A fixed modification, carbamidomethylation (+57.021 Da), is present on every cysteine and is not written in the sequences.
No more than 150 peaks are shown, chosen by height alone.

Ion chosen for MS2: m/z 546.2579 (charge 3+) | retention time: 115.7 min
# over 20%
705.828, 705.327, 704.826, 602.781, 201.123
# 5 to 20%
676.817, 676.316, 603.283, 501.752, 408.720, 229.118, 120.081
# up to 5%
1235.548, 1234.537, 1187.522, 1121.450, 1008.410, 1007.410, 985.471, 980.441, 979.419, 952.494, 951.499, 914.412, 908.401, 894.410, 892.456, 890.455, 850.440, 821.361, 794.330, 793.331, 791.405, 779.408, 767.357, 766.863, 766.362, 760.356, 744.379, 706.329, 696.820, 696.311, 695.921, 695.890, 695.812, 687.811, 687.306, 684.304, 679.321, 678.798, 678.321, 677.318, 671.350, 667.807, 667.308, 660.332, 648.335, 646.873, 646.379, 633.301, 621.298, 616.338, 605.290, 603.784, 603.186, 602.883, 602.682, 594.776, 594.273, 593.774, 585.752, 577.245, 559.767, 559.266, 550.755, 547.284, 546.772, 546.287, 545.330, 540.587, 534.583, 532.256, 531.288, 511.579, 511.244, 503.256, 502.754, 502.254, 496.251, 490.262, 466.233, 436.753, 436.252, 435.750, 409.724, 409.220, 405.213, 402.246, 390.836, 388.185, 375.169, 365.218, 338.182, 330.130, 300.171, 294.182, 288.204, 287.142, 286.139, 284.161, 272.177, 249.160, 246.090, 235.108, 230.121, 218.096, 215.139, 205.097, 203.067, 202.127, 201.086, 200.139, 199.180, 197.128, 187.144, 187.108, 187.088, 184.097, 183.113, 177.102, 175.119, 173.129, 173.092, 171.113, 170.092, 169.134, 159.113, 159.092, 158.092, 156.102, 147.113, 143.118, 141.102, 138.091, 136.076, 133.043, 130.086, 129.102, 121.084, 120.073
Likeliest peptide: DLGFSDADREENIR (0.99)
Precursor mass error: +1.8 ppm
Cleavages seen: 12 of 13
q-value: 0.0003
Measured neutral mass: 1635.752 Da
Interpreted peaks:
- immonium F, 120.08
- immonium F isotope, 121.08
- LG-CO internal, 143.12
- y(1)-NH3, 158.09
- LG internal, 171.11
- y(1), 175.12
- GF-CO internal, 177.10
- a(2), 201.12
- a(2) isotope, 202.13
- SD internal, 203.07
- GF internal, 205.10
- b(2), 229.12
- b(2) isotope, 230.12
- FS internal, 235.11
- b(3), 286.14
- b(3) isotope, 287.14
- y(2), 288.20
- y(3), 402.25
- LGFS internal, 405.21
- y(6)^2+, 408.72
- y(6)^2+ isotope, 409.22
- y(6)^2+ 2nd isotope, 409.72
- y(7)^2+, 466.23
- y(8)^2+, 501.75
- y(8)^2+ isotope, 502.25
- y(8)^2+ 2nd isotope, 502.75
- y(8)^2+ 3rd isotope, 503.26
- y(4), 531.29
- y(9)-NH3^2+, 550.76
- y(9)^2+, 559.27
- y(9)^2+ isotope, 559.77
- y(10)-H2O^2+, 593.77
- y(10)-NH3^2+, 594.27
- y(10)-NH3^2+ isotope, 594.78
- y(10)^2+, 602.78
- y(10)^2+ isotope, 603.28
- y(10)^2+ 2nd isotope, 603.78
- y(5), 660.33
- y(11)-H2O^2+, 667.31
- y(11)-NH3^2+, 667.81
- y(11)^2+, 676.32
- y(11)^2+ isotope, 676.82
- y(11)^2+ 2nd isotope, 677.32
- y(12)-NH3^2+, 696.31
- y(12)^2+, 704.83
- y(12)^2+ isotope, 705.33
- y(12)^2+ 2nd isotope, 705.83
- y(12)^2+ 3rd isotope, 706.33
- y(8)-NH3, 985.47
- y(10)-NH3, 1187.52

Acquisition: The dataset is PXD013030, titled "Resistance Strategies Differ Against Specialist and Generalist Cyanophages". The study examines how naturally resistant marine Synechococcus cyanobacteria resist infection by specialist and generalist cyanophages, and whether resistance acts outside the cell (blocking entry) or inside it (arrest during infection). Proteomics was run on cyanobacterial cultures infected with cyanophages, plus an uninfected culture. Experimental condition: organism: Synechococcus; treatment: cyanophage infection. Proteins were subjected to digestion with trypsin. Setup: Q Exactive, HCD.